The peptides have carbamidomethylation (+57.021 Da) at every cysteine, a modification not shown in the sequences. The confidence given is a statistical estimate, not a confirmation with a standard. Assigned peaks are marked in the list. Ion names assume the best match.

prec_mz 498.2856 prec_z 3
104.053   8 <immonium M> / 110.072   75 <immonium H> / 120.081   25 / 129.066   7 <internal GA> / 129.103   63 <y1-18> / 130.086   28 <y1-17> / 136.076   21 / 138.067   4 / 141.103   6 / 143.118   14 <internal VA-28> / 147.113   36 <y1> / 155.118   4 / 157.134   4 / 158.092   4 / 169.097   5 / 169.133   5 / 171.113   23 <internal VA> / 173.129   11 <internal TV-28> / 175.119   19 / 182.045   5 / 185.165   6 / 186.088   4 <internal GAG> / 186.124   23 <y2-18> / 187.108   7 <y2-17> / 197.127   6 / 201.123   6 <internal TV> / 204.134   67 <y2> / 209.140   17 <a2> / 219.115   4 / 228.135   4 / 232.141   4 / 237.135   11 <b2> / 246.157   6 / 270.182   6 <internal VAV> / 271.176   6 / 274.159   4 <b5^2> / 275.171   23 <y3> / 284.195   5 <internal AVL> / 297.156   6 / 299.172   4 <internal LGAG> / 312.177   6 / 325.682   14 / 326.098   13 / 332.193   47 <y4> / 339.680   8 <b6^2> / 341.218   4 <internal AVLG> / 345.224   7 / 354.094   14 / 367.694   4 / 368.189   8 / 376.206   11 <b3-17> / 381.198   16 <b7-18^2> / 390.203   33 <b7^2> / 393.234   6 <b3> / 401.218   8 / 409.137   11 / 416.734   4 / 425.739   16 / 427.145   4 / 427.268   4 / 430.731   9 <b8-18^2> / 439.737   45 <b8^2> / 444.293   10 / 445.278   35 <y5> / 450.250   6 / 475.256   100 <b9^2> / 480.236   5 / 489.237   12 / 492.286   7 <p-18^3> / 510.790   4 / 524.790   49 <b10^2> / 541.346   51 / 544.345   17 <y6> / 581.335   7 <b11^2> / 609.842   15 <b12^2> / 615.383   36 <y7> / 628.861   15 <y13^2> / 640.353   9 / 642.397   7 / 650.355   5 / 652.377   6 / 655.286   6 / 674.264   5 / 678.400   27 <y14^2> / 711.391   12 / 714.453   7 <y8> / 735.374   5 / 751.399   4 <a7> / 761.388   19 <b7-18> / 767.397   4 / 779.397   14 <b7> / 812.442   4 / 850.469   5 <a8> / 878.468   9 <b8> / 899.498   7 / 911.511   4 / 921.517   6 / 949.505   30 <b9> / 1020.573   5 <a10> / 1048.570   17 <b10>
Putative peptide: HVRPGMTVAVLGAGK
P(correct): 99%
Mods: none; Elemental formula: C65H113N21O17S; Theoretical neutral mass: 1491.8344 Da; Mass error: +0.4 ppm; Intensity explained: 71%; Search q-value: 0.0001; Source protein: L-erythro-3,5-diaminohexanoate dehydrogenase N-terminal domain-containing protein (MXAN_4391, Q1D459); Protein's organism: Myxococcus xanthus; Measured neutral mass: 1491.835 Da; Order not shown by the fragments: P4-G5

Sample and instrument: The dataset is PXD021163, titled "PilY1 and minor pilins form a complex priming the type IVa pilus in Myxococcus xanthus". Species: Myxococcus xanthus DK 1622. The sample: strain: DK1622 derivative. Digestion protease: trypsin. The instrument was Q Exactive.